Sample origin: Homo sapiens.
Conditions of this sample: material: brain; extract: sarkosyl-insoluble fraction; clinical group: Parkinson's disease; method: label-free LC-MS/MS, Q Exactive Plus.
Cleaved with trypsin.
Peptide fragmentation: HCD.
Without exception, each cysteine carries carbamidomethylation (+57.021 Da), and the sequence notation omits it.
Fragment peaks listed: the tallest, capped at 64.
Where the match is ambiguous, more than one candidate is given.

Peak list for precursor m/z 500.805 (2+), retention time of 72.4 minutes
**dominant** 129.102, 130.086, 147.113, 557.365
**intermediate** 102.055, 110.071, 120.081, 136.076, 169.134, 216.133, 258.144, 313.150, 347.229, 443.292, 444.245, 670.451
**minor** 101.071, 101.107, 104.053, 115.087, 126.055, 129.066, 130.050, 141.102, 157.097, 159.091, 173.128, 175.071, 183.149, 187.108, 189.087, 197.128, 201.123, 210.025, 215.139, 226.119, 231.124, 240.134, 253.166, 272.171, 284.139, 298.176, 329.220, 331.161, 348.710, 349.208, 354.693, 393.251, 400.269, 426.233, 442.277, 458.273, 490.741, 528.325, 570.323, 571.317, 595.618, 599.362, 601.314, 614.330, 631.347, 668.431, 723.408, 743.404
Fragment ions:
147.11	y1
347.23	y3
557.37	y5
670.45	y6
443.29	y8++
331.16	b3
444.25	b4
129.10	y1-H2O
130.09	y1-NH3
329.22	y3-H2O
313.15	b3-H2O
426.23	b4-H2O
723.41	b7-H2O
175.07	a2
298.18	int. PIS
101.11	imm(K)
Top candidate: DSKIPISIK - 0.99
Modifications: none
Theoretical neutral mass: 999.5964 Da
Matched intensity: 52%
Backbone bonds with an ion: 5 of 8
Source protein: APC membrane recruitment protein 2 (AMER2, Q8N7J2)
Observed mass: 999.595 Da